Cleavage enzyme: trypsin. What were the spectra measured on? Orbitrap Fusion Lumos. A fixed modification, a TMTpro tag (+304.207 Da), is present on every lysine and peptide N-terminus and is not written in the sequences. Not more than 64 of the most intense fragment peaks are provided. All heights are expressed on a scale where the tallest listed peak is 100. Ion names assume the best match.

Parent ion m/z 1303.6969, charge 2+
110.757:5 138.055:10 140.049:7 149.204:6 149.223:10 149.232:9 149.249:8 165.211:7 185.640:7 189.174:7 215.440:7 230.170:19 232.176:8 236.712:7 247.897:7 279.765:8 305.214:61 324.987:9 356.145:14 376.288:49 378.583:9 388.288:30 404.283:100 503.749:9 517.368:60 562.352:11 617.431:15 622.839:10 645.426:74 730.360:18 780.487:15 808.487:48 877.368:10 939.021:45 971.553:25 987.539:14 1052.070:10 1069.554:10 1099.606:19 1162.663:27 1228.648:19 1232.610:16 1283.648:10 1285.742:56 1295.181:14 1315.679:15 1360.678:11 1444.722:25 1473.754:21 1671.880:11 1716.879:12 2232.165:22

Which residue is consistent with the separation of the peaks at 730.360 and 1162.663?
A gap of 432.303 fits lysine (K) with a TMTpro tag, residue mass 432.302.

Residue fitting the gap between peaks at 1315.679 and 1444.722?
Measured gap 129.043 versus residue mass 129.043: a match to glutamate (E).

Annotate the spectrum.
y7 730.360, y8 1162.663, b1 404.283, b2 517.368, b3 645.426, b4 808.487, b5 971.553, b6 1099.606, b7 1228.648, b8 1315.679, b9 1444.722, b10(2+) 939.021, b11(2+) 987.539, b12(2+) 1052.070, b13 2232.165, a1 376.288, a3 617.431, a4 780.487, precursor-NH3(2+) 1295.181, internal PEE 356.145, internal EK 562.352, whole tag 305.214

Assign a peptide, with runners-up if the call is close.
1. VLQYYQESEKPEELGSV (99%)

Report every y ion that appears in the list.
y7 and y8.

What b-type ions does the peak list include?
b1, b2, b3, b4, b5, b6, b7, b8, b9, b10, b11, b12 and b13.

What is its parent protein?
Mitochondrial carrier homolog 2 (Mtch2, Q791V5), residues 91 to 107.

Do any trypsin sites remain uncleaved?
None.